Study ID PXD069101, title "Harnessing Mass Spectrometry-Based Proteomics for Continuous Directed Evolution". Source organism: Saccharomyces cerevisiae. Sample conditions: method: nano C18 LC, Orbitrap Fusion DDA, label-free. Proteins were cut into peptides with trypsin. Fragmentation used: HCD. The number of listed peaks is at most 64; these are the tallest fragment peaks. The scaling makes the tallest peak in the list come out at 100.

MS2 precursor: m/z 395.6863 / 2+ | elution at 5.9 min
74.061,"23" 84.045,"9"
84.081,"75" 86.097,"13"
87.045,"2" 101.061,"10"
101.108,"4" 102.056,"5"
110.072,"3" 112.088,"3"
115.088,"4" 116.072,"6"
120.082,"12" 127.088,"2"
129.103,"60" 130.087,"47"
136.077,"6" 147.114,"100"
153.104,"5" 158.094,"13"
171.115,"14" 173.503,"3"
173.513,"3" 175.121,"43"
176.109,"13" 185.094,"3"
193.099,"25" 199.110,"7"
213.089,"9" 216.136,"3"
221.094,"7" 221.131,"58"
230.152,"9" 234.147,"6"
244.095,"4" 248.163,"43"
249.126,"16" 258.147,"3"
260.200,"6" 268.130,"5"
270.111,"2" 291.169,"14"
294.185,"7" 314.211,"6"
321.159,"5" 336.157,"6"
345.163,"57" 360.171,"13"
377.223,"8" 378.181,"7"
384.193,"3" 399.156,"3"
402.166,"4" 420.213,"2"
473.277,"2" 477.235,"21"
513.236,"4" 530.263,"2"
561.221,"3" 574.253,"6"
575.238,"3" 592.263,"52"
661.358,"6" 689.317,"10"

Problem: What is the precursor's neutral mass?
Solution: The neutral mass is 789.358 Da, from (m/z − 1.00728) × 2.

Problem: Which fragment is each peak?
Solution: 147.114 = y1 | 234.147 = y2 | 291.169 = y3 | 420.213 = y4 | 477.235 = y5 | 592.263 = y6 | 689.317 = y7 | 345.163 = y7^2+ | 199.110 = b2 | 129.103 = y1-H2O | 130.087 = y1-NH3 | 216.136 = y2-H2O | 574.253 = y6-H2O | 575.238 = y6-NH3 | 336.157 = y7-H2O^2+ | 74.061 = a1 | 171.115 = a2 | 185.094 = internal PN(+0.98)-CO | 213.089 = internal PN(+0.98) | 244.095 = internal GEG | 270.111 = internal PN(+0.98)G | 399.156 = internal PN(+0.98)GE | 84.045 = imm. E-H2O | 84.081 = imm. K-NH3 | 101.108 = imm. K | 102.056 = imm. E

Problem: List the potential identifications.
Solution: TPN(+0.98)GEGSK
Est. probability: 99%

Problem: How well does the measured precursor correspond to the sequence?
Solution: The theoretical value, m/z 395.6825, yields a relative error of +9.6 ppm.